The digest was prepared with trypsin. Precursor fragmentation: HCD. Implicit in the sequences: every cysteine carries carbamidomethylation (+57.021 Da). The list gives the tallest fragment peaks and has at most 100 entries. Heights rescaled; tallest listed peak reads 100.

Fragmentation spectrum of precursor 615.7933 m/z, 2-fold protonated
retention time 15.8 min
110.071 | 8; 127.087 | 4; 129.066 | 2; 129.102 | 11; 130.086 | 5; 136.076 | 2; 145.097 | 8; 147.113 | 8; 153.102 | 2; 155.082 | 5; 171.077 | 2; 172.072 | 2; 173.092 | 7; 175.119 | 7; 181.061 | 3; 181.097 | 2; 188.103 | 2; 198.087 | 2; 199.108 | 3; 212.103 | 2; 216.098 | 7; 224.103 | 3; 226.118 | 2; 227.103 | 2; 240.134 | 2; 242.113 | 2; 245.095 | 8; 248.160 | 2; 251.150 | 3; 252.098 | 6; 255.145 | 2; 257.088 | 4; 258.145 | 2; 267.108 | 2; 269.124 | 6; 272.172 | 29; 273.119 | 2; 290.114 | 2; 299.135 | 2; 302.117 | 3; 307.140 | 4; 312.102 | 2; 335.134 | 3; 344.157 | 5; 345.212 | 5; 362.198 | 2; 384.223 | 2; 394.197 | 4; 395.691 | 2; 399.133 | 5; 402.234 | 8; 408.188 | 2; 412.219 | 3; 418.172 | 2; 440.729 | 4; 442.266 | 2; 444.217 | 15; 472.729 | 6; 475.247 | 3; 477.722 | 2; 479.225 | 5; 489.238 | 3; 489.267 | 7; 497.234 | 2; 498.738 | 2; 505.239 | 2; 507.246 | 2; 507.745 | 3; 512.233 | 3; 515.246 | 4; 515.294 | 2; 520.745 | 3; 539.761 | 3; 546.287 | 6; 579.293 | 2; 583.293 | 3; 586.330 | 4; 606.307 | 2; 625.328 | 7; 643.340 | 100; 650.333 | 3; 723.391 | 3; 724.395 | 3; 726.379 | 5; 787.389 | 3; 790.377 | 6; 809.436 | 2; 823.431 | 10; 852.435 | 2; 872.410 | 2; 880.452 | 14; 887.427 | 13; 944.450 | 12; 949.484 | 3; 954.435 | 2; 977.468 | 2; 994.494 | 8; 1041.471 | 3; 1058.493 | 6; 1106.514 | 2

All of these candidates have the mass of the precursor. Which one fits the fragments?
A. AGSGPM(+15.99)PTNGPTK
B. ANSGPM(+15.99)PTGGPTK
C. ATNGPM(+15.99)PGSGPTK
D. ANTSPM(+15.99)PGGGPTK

The answer is ATNGPM(+15.99)PGSGPTK, option C. b and y ions matched in the spectrum: 7 for A, 5 for B, 16 for C and 6 for D.

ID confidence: 0.99
Assignments:
mz,ion
643.340,y7
444.217,y9²⁺
880.452,y10-CH4SO
887.427,y9
944.450,y10
129.102,y1-H2O
823.431,y9-CH4SO
402.234,y4
994.494,y11-CH4SO
145.097,a2
245.095,internal-PM(+15.99)
147.113,y1
625.328,y7-H2O
216.098,internal-TN
173.092,b2
489.267,y5
1058.493,y11
546.287,y6
269.124,b3-H2O
790.377,y8
472.729,y10²⁺
726.379,y8-CH4SO
155.082,b2-H2O
130.086,y1-NH3
344.157,b4
345.212,y3
440.729,y10-CH4SO²⁺
224.103,internal-PGS-H2O
302.117,internal-GPM(+15.99)
199.108,internal-PT
412.219,y9-CH4SO²⁺
520.745,y11-H2O²⁺
1041.471,y11-NH3
172.072,internal-NG
273.119,internal-TNG
181.097,internal-PT-H2O
299.135,internal-PGSG
497.234,internal-PGSGPT
395.691,y8²⁺
242.113,internal-PGS
248.160,y2
198.087,internal-TN-H2O
188.103,internal-TN-CO
384.223,y4-H2O